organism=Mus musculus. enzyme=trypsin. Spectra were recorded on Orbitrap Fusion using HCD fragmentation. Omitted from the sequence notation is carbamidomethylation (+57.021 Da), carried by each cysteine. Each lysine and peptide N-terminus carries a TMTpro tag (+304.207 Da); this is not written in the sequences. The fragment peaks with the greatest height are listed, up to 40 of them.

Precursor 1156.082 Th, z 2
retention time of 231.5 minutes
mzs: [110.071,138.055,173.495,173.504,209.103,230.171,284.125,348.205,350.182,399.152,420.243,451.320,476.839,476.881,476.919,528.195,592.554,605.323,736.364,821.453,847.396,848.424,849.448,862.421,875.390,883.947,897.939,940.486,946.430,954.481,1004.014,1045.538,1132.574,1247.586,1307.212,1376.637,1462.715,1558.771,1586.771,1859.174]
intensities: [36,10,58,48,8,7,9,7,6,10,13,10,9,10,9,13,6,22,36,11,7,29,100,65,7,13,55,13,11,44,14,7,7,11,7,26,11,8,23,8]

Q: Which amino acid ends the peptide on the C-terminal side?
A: It is asparagine (N).

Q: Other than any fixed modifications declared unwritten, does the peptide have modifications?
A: The answer is no.

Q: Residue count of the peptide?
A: Residues: 19.

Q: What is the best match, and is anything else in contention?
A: DGQMLPGEDEPLHALVTAN
Conf.: 0.99

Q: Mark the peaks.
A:
849.45 b5+
862.42 b13++
897.94 b14++
954.48 b15++
736.36 b4+
110.07 imm. H
1376.64 b10+
1586.77 b12+
605.32 b3+
1004.01 b16++
420.24 b1+
528.20 internal-PGEDE
821.45 y8-NH3+
1247.59 b9+
1462.72 y14+
399.15 internal-PGED
284.13 internal-PGE
209.10 internal-HA
1558.77 y15-NH3+
1132.57 b8+
348.21 internal-PLH
1045.54 b17-H2O++

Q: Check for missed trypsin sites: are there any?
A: Missed cleavages: none.

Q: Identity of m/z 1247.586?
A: m/z 1247.586 is identified as b9+, representing the first 9 residues (DGQMLPGED), charge 1+.

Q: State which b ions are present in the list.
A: b1, b3, b4, b5, b8, b9, b10, b12, b13, b14, b15 and b16.